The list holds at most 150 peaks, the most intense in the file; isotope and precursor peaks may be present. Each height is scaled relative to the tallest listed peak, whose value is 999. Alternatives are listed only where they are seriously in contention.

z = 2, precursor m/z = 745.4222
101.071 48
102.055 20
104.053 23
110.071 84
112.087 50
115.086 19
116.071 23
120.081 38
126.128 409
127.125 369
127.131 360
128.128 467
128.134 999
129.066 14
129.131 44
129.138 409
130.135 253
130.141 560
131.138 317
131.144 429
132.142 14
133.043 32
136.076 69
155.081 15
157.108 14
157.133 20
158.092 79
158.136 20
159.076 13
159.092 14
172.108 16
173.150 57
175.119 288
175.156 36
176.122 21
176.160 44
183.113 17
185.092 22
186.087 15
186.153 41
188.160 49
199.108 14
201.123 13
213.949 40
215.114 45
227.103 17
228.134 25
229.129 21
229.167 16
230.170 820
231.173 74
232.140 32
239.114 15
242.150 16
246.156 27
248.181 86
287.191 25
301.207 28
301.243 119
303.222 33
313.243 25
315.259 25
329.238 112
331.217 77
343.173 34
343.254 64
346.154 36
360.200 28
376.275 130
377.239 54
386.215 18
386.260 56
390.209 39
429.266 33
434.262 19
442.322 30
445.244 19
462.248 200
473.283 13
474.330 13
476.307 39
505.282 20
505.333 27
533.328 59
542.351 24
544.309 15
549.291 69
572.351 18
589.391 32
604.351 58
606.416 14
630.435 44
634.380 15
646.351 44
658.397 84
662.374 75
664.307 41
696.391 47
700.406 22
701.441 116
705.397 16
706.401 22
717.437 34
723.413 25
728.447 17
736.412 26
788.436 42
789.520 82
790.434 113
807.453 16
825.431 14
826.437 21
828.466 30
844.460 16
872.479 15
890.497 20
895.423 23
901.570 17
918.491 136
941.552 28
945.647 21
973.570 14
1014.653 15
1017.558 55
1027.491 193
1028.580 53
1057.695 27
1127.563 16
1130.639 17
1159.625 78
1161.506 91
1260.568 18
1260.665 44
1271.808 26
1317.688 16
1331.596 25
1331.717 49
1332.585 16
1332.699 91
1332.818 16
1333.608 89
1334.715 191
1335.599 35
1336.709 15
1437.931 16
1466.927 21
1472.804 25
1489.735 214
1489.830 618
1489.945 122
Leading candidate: [+229.1629]-TMSLQQVINAR
Confidence: secure, 99%
Also possible: none
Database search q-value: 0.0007; Residues the ladder does not order: none
Fragment matches:
ion	m/z
Imm-Q	101.071
Imm-M	104.053
Imm-R-NH3	112.087
reporter ion	126.128
reporter ion	127.125
reporter ion	127.131
reporter ion	128.128
reporter ion	128.134
reporter ion	129.131
reporter ion	129.138
reporter ion	130.135
reporter ion	130.141
reporter ion	131.138
reporter ion	131.144
reporter ion isotope	132.142
y1-H2O+	157.108
y1-NH3+	158.092
y1+	175.119
y1+ isotope	176.122
y2-NH3+	229.129
intact tag	230.170
intact tag isotope	231.173
y2+	246.156
a1+	303.222
b1+	331.217
y3-NH3+	343.173
y3+	360.200
a2+	434.262
y4+	473.283
b3+	549.291
y5+	572.351
a4+	634.380
b4+	662.374
y6+	700.406
parent-H2O++	736.412
b5+	790.434
y7+	828.466
a6+	890.497
b6+	918.491
y8+	941.552
b7+	1017.558
y9+	1028.580
b8+	1130.639
y10+	1159.625
parent+	1489.830

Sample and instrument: Source organism: Homo sapiens. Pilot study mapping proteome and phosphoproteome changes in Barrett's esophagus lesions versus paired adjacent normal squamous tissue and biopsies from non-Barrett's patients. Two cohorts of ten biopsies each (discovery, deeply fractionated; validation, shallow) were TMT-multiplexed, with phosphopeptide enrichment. Recorded for this sample: material: esophageal biopsy; multiplexed: Barrett's esophagus, paired adjacent normal and non-Barrett's control biopsies. Cleavage enzyme: trypsin. The mass spectrometer was Q Exactive HF-X. Fragments with a clear isotope pattern were recalculated as singly charged ions.